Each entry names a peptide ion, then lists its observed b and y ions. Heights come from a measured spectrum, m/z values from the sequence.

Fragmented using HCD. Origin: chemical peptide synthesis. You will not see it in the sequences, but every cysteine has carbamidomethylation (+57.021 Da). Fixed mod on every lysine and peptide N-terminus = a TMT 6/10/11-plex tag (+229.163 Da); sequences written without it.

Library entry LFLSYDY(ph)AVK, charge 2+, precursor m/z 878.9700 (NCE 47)
343.254	100	b1
376.276	48	y1
475.344	15	y2
490.323	58	b2
546.381	9	y3
603.407	19	b3
690.439	10	b4
789.411	3	y4
853.502	1	b5
904.438	2	y5
968.529	16	b6

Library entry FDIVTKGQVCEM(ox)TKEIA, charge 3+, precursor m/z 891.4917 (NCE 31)
377.239	26	b1
492.266	100	b2
581.865	46	b6++
605.350	26	b3
610.376	21	b7++
674.405	70	b8++
689.440	29	y4
704.418	29	b4
723.940	62	b9++
790.487	23	y5
803.955	34	b10++
805.466	15	b5
868.476	59	b11++
985.029	12	y13++
1034.563	22	y14++
1091.105	25	y15++
1148.618	13	y16++
1510.744	10	y11

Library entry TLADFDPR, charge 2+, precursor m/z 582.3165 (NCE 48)
175.119	100	y1
272.172	75	y2
331.218	20	b1
444.302	7	b2
515.339	3	b3
630.366	9	b4

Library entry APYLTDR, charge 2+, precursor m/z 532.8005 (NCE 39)
175.119	100	y1
290.146	4	y2
301.207	57	b1
382.701	3	y6++
391.194	3	y3
398.260	4	b2
504.278	4	y4
561.323	34	b3
667.341	3	y5
674.407	21	b4
764.394	44	y6
775.455	7	b5
890.482	21	b6

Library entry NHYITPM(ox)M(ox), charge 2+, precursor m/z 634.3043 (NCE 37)
166.053	19	y1
313.089	27	y2
344.213	24	b1
379.213	6	b4++
410.141	60	y3
429.737	6	b5++
478.264	7	b6++
481.272	97	b2
511.189	6	y4
551.781	1	b7++
644.335	100	b3
757.419	53	b4
858.467	25	b5

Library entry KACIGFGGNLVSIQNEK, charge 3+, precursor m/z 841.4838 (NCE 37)
294.218	5	b1++
329.736	6	b2++
376.276	69	y1
409.752	48	b3++
466.294	18	b4++
494.804	55	b5++
505.318	26	y2
568.339	27	b6++
587.428	30	b1
596.849	35	b7++
619.361	38	y3
625.360	45	b8++
658.465	11	b2
682.381	100	b9++
694.391	2	y11++
738.924	12	b10++
747.420	29	y4
788.458	3	b11++
818.496	18	b3
860.504	11	y5
931.580	13	b4
947.536	25	y6
988.601	13	b5
1046.604	8	y7
1135.670	8	b6
1192.691	4	b7
1249.713	6	b8
1363.756	14	b9
1476.840	3	b10

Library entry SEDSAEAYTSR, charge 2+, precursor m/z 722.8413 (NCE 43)
175.119	71	y1
262.151	21	y2
317.202	24	b1
363.199	11	y3
446.245	21	b2
526.262	7	y4
561.272	79	b3
597.299	53	y5
648.304	39	b4
719.341	61	b5
726.342	7	y6
797.379	9	y7
848.383	100	b6
884.411	72	y8
919.421	64	b7
999.438	16	y9
1082.484	12	b8
1128.480	6	y10
1270.564	13	b10

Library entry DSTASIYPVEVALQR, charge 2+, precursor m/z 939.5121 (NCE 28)
175.119	35	y1
303.178	6	y2
345.197	47	b1
416.262	6	y3
432.229	21	b2
487.299	10	y4
533.277	34	b3
586.367	31	y5
604.314	38	b4
691.346	64	b5
715.410	7	y6
804.430	68	b6
814.478	3	y7
911.531	78	y8
967.493	100	b7
1064.546	2	b8
1074.594	58	y9
1163.615	8	b9
1187.678	19	y10
1274.710	35	y11
1292.657	17	b10
1345.747	24	y12
1391.726	7	b11
1446.795	15	y13
1462.763	7	b12
1533.827	34	y14
1575.847	4	b13
1703.905	7	b14

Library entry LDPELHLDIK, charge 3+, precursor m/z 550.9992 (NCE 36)
343.254	11	b1
359.239	3	y4++
376.276	45	y1
427.768	27	y5++
458.281	100	b2
467.763	29	b6++
484.311	9	y6++
489.360	50	y2
524.305	4	b7++
555.334	3	b3
581.819	15	b8++
597.358	21	y8++
604.387	97	y3
684.377	80	b4
717.471	77	y4
797.461	93	b5
854.530	11	y5
934.520	3	b6

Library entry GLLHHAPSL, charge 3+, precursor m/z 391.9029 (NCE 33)
110.071	87	imm H
132.102	28	y1
219.134	5	y2
287.192	4	b1
316.187	3	y3
325.713	8	b4++
394.242	87	b5++
400.276	18	b2
429.761	69	b6++
478.287	3	b7++
513.360	32	b3
521.803	4	b8++
650.419	100	b4
787.478	2	b5
858.515	1	b6

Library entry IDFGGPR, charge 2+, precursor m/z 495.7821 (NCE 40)
175.119	39	y1
272.172	8	y2
329.193	4	y3
343.254	15	b1
386.215	9	y4
458.281	81	b2
533.283	100	y5
605.350	17	b3
648.310	18	y6
662.371	30	b4
719.393	45	b5

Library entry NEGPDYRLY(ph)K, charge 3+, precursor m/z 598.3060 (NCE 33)
344.213	2	b1
366.698	1	y3++
376.276	3	y1
444.749	2	y4++
473.256	5	b2
526.281	100	y5++
530.277	2	b3
531.264	4	b7++
619.305	3	y2
660.831	5	y8++
725.352	2	y9++
732.389	4	y3
742.357	40	b5